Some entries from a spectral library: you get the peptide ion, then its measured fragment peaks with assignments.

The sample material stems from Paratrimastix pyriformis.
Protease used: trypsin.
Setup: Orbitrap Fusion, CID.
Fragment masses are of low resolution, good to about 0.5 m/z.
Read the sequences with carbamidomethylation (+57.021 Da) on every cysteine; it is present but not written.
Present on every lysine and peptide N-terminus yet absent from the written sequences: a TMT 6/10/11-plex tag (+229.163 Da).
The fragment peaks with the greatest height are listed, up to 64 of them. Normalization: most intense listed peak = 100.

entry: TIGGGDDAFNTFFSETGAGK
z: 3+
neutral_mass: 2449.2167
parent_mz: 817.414
productMz: [376.33,433.33,434.26,444.41,446.15,465.19,504.36,505.38,561.37,562.41,578.26,630.94,640.02,644.38,662.39,663.30,694.36,704.62,707.78,713.58,773.43,778.27,787.20,791.45,796.99,805.79,830.74,845.44,860.37,861.36,877.26,878.51,879.53,886.21,895.26,916.50,917.87,927.62,936.89,945.87,956.38,965.39,966.60,974.25,1001.00,1007.54,1008.59,1009.92,1011.41,1025.61,1026.58,1029.50,1038.45,1063.64,1064.60,1177.70,1178.72,1278.77,1279.80,1425.77,1426.80,1428.01,1572.94,1573.91]
rel_int: [21,77,18,6,4,3,33,6,45,16,3,22,28,4,26,8,3,51,5,23,3,7,40,10,12,23,6,5,6,3,4,14,4,18,9,9,6,5,13,60,5,80,3,12,22,4,4,100,5,9,5,8,26,10,7,6,6,7,5,10,14,3,6,9]
ion: ["y1","y2","y2 isotope","b2",null,null,"y3","y3 isotope","y4","y4 isotope",null,"b11-H2O 2+","b11 2+","y5-H2O","y5","y5 isotope","y11 2+","b12-H2O 2+",null,"b12 2+","y6-H2O",null,"b13 2+","y6",null,null,null,"b7",null,null,null,"y7","y7 isotope","b15-H2O 2+","b15 2+","b8",null,null,null,"b16 2+",null,null,null,"b17 2+",null,"y8-H2O","y8-NH3","b18 2+",null,"y8","y8 isotope",null,"b19 2+","b9","b9 isotope","b10",null,"b11","b11 isotope","b12",null,null,null,null]
Probability correct: 0.99

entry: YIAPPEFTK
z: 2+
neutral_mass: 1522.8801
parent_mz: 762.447
productMz: [230.25,365.31,376.31,393.25,474.25,477.36,478.34,505.23,506.31,507.03,549.31,577.37,590.22,591.39,624.39,642.29,655.27,658.39,662.40,674.33,681.18,684.37,692.67,696.74,713.67,726.21,729.18,730.05,730.65,732.43,734.16,735.74,740.43,741.88,744.42,745.28,747.28,748.51,749.33,750.48,753.56,755.46,847.31,850.63,900.54,927.24,946.63,947.64,949.24,963.84,1018.78,1020.56,1047.87,1065.59,1131.78,1148.73,1294.96,1308.83,1309.74,1351.73,1365.83,1366.94,1368.96,1370.01]
rel_int: [5,6,6,22,5,5,6,2,37,3,5,69,3,2,11,2,3,3,3,5,2,7,3,2,5,2,3,3,5,13,3,4,6,3,2,3,3,2,2,10,15,3,2,11,5,5,3,100,5,3,36,3,3,4,15,3,3,2,6,3,5,4,8,8]
ion: [null,"a1","y1","b1",null,"y2","a2",null,"b2",null,"a3","b3",null,null,"y3",null,null,null,null,"b4",null,null,null,null,null,null,null,null,null,null,null,null,null,null,null,null,null,null,null,null,null,null,null,"y5","b6",null,null,"y6",null,null,"y7",null,null,null,"y8","b8",null,null,null,null,null,null,null,null]
Probability correct: 0.99

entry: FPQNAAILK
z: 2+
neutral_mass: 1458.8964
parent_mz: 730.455
productMz: [230.33,349.35,350.31,376.31,377.30,378.28,433.84,468.30,489.40,490.45,542.64,550.19,602.38,603.43,612.88,641.77,648.80,653.39,673.54,674.58,682.11,688.36,694.72,703.05,708.44,709.70,714.04,715.08,716.32,717.54,719.02,722.34,744.50,757.64,758.81,778.45,784.97,787.39,788.34,794.35,806.80,839.72,845.46,850.18,858.52,859.50,867.56,899.81,919.43,920.46,929.33,971.55,972.55,976.09,1083.81,1084.72,1085.36,1085.98,1231.97,1302.92,1303.88,1304.92,1305.93,1306.99]
rel_int: [28,16,7,22,53,14,5,4,23,9,14,4,14,9,5,15,8,4,16,9,8,6,4,4,5,6,9,8,5,10,8,35,6,7,5,5,7,4,12,5,5,9,17,6,12,17,8,8,12,7,5,10,13,9,42,100,12,20,6,6,8,9,26,8]
ion: [null,"a1",null,"y1","b1","b1 isotope",null,null,"y2","y2 isotope","y8 2+",null,"b3",null,null,null,null,null,"y4","y4 isotope",null,"a4",null,null,null,null,null,null,null,null,null,"precursor-NH3 2+","y5",null,null,null,null,"b5",null,null,null,null,null,null,"b6 or y6",null,null,null,null,null,null,"b7",null,null,"y8","b8",null,null,null,null,null,null,null,null]
Probability correct: 0.99

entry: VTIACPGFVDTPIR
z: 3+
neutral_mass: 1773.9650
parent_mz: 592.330
productMz: [274.27,307.88,316.43,342.41,376.29,385.31,387.94,399.36,436.42,445.11,464.88,479.73,486.35,487.45,488.65,492.53,498.29,501.52,524.57,537.65,538.52,539.52,543.33,545.07,554.05,556.10,557.27,563.26,573.99,574.83,580.85,581.62,583.36,584.31,601.30,602.35,614.41,615.46,640.20,645.60,670.33,671.92,680.69,682.34,683.35,689.81,691.93,696.08,698.42,700.30,701.36,774.49,775.51,776.46,785.87,794.87,835.41,844.22,847.48,928.46,929.46,1001.57,1002.58,1075.67]
rel_int: [5,11,8,3,5,7,22,10,5,6,18,4,11,5,7,14,5,100,23,4,81,3,10,22,11,5,10,50,5,5,17,11,9,4,24,9,21,5,10,4,7,3,29,7,4,18,5,14,5,31,12,55,15,3,5,10,4,8,6,7,5,17,13,5]
ion: [null,"b4 2+",null,null,null,"y3",null,null,null,null,"b7 2+",null,"y4",null,null,null,null,"y9 2+",null,null,"b8 2+",null,"b3",null,null,null,null,null,null,null,null,null,"y5-H2O",null,"y5","y5 isotope","b4","b4 isotope",null,null,null,null,null,"y6-H2O",null,null,null,"b11 2+",null,"y6","y6 isotope","b5","b5 isotope",null,null,null,null,null,"y7","b7","b7 isotope","y9","y9 isotope","b8"]
Probability correct: 0.99

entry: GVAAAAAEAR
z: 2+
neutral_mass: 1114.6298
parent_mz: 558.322
productMz: [175.14,186.11,201.08,229.20,230.21,246.23,247.01,259.19,272.24,287.25,300.26,335.77,340.17,358.28,371.19,386.29,429.28,435.77,446.19,457.30,500.21,517.32,522.74,526.33,527.51,528.35,529.78,530.87,537.20,538.35,541.26,542.44,546.17,549.27,550.18,552.30,571.21,588.32,599.38,642.41,659.29,661.77,670.33,671.40,691.77,730.42,741.44,742.45,749.53,758.14,759.13,829.45,842.50,869.85,870.60,872.05,886.49,941.63,943.57,957.53,958.44,959.45,960.51,961.64]
rel_int: [6,2,2,8,7,64,3,2,2,8,2,10,3,10,6,14,2,2,2,10,2,5,2,10,2,12,2,2,7,2,2,2,2,20,2,2,2,6,18,2,8,3,24,2,3,22,26,2,2,2,2,5,8,4,100,3,10,12,2,3,6,6,23,24]
ion: ["y1",null,null,"y2-NH3",null,"y2",null,null,null,"b1",null,null,null,"a2",null,"b2",null,null,"y4","b3",null,"y5",null,null,null,"b4",null,null,null,null,null,null,null,"precursor-H2O 2+",null,null,null,"y6","b5",null,"y7",null,"b6","b6 isotope",null,"y8","b7","b7 isotope",null,null,null,"y9","a8",null,"b8",null,null,"b9",null,null,null,null,null,null]
Probability correct: 0.99

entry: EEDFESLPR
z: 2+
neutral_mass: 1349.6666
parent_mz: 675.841
productMz: [230.20,255.21,272.25,331.24,359.20,385.32,454.33,460.26,472.29,473.16,474.64,488.30,505.31,506.21,531.21,583.33,601.24,602.30,603.33,625.83,630.19,636.88,643.10,643.98,644.92,654.79,657.93,659.70,660.85,663.25,664.17,666.80,667.80,669.49,730.41,748.44,750.43,845.44,848.40,851.35,863.45,878.70,879.44,880.98,897.49,935.12,936.22,938.44,948.58,966.50,992.56,1051.88,1061.58,1062.56,1079.54,1080.40,1121.72,1176.59,1178.70,1192.62,1193.65,1194.62,1195.63,1196.67]
rel_int: [6,14,6,3,8,2,2,3,54,4,2,11,2,3,2,2,4,2,100,2,2,2,4,5,2,5,2,1,5,1,2,23,2,2,1,90,11,2,2,7,12,2,48,2,2,5,4,2,8,18,12,5,14,3,23,2,7,4,3,9,8,5,16,17]
ion: [null,"y2-NH3","y2","a1","b1","y3","y4-H2O","a2","y4","y4 isotope",null,"b2",null,null,null,null,"y5","y5 isotope","b3",null,null,null,null,null,null,null,null,null,null,null,null,"precursor-H2O 2+",null,null,null,"y6","b4",null,null,"a5","y7",null,"b5",null,null,null,null,null,"b6-H2O","b6","y8",null,"b7-H2O",null,"b7","b7 isotope",null,"b8",null,null,null,null,null,null]
Probability correct: 0.99